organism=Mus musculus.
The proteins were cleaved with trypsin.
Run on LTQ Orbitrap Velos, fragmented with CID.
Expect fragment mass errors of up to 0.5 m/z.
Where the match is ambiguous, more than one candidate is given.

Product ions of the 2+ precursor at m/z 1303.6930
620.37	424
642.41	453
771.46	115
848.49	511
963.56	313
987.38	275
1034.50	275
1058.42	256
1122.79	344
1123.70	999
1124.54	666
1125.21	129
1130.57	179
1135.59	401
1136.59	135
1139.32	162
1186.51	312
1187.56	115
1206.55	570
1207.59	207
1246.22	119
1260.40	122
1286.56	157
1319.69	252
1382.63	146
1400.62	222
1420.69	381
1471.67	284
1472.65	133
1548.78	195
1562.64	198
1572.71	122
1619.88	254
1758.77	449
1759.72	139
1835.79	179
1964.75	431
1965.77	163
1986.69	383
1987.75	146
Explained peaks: y3 620.37, y5 848.49, y6 963.56, y7 1034.50, y8 1135.59, y9 1206.55, y10 1319.69, y11 1420.69, y12 1548.78, y13 1619.88, y15 1835.79, y16 1964.75, b4 642.41, b5 771.46, b7 987.38, b8 1058.42, b9 1186.51, b11 1400.62, b12 1471.67, b13 1572.71, b15 1758.77, y19-H2O²⁺ 1130.57, b11-H2O 1382.63, y8 M+1 1136.59, b9 M+1 1187.56, y9 M+1 1207.59, b12 M+1 1472.65, b15 M+1 1759.72, y16 M+1 1965.77
Best candidate: (tmt)-VPTDESEAQTLATADLDLMK(tmt) 99%
PTMs: a TMT 6/10/11-plex tag on the N-terminus and a TMT 6/10/11-plex tag on K20; Monoisotopic mass: 2605.3562 Da; Error: +5.8 ppm; Explained intensity: 70%; From protein: Anion exchange protein 2 (Slc4a2, P13808); Organism: Mus musculus; Stretches of unproven order: V1-D4, S6-E7, L16-D17, L18-K20